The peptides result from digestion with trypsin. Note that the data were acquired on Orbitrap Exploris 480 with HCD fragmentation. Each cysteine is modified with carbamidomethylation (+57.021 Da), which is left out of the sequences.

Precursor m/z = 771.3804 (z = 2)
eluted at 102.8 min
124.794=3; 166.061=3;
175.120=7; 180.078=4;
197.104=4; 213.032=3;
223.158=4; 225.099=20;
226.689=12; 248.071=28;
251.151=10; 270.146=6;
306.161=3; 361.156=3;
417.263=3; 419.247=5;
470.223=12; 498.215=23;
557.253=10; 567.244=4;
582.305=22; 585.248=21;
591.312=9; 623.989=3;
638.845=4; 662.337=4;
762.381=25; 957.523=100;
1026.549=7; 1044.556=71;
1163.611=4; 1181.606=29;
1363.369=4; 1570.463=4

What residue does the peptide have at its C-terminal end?
Arginine [R].

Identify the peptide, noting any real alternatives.
SCIHSPVVNELMR (almost certain, 99%)

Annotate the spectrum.
175.120 [y1+], 197.104 [int. HS-CO], 223.158 [int. IH-CO], 225.099 [int. HS], 248.071 [b2+], 251.151 [int. IH], 306.161 [y2+], 361.156 [b3+], 419.247 [y3+], 470.223 [a4+], 498.215 [b4+], 557.253 [a5+], 582.305 [y10-H2O++], 585.248 [b5+], 591.312 [y10++], 638.845 [y11-H2O++], 662.337 [y5+], 762.381 [prec-H2O++], 957.523 [y8+], 1026.549 [y9-H2O+], 1044.556 [y9+], 1163.611 [y10-H2O+], 1181.606 [y10+]

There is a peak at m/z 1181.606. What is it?
Peak m/z 1181.606 -> y10+: the last 10 residues (HSPVVNELMR), charge 1+.

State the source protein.
Nucleolar protein 58 (NOP58, Q9Y2X3), residues 105 to 117.

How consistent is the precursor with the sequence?
Theory gives m/z 771.3818; the error is then -1.8 ppm.

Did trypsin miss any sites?
No, none.